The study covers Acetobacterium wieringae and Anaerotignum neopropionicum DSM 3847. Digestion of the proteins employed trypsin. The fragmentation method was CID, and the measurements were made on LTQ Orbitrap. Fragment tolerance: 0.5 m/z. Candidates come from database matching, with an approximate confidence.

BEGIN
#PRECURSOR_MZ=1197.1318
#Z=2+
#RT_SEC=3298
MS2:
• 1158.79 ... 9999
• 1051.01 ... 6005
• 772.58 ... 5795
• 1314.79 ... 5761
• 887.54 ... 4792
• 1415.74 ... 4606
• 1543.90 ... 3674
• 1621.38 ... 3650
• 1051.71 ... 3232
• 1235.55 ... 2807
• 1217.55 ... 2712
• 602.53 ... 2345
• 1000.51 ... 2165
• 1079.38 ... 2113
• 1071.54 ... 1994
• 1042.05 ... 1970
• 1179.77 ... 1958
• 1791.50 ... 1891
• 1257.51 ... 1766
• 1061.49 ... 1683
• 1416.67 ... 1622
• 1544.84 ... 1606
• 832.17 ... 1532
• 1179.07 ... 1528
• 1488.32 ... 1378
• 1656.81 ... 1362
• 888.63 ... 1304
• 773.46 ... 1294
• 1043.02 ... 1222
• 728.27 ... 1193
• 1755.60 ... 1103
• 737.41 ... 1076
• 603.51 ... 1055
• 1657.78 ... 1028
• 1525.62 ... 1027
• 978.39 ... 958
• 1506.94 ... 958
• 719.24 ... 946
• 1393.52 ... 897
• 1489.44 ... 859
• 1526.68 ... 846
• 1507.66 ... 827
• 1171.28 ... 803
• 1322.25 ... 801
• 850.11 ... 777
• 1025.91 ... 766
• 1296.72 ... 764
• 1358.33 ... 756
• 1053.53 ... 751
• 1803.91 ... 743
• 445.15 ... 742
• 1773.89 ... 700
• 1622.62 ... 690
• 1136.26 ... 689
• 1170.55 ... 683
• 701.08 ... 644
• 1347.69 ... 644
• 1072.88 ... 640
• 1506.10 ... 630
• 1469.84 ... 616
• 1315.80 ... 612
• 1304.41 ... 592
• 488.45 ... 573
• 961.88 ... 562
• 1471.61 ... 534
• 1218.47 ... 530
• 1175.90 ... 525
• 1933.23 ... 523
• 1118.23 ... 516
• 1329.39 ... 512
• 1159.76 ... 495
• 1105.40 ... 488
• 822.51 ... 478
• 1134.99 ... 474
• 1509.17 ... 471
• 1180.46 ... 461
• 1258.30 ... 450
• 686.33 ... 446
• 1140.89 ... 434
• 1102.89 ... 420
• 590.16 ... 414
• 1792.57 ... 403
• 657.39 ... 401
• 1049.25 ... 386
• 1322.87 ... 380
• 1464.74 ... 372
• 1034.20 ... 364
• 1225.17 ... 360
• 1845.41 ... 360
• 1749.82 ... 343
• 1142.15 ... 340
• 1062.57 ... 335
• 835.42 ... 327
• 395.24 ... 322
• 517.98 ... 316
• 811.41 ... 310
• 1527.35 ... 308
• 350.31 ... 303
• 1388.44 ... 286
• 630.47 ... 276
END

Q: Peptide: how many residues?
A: Residue count: 22.

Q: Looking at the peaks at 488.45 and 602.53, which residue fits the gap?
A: The distance between the peaks is 114.08, which fits the residue mass of asparagine (N), 114.04.

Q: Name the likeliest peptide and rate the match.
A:
#1 EYPAEFIQTGVSAIDGLNTLVR | 0.90

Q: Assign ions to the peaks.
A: 488.45 [y4], 602.53 [y5], 887.54 [y8], 1000.51 [y9], 1071.54 [y10], 1158.79 [y11], 1257.51 [y12], 1314.79 [y13], 1415.74 [y14], 1543.90 [y15], 1656.81 [y16], 1803.91 [y17], 1051.01 [y20^2], 590.16 [b5], 737.41 [b6], 978.39 [b8], 1079.38 [b9], 1235.55 [b11], 1393.52 [b13], 1506.94 [b14], 1053.53 [y10-H2O], 1296.72 [y13-H2O], 1042.05 [y20-H2O^2], 719.24 [b6-H2O], 832.17 [b7-H2O], 1061.49 [b9-H2O], 1217.55 [b11-H2O], 1773.89 [b17-H2O], 822.51 [a7], 772.58 [y7 or y15^2], 603.51 [y5 isotope], 888.63 [y8 isotope], 1159.76 [y11 isotope], 1315.80 [y13 isotope], 1416.67 [y14 isotope], 1544.84 [y15 isotope], 1657.78 [y16 isotope]

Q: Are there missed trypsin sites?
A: Zero.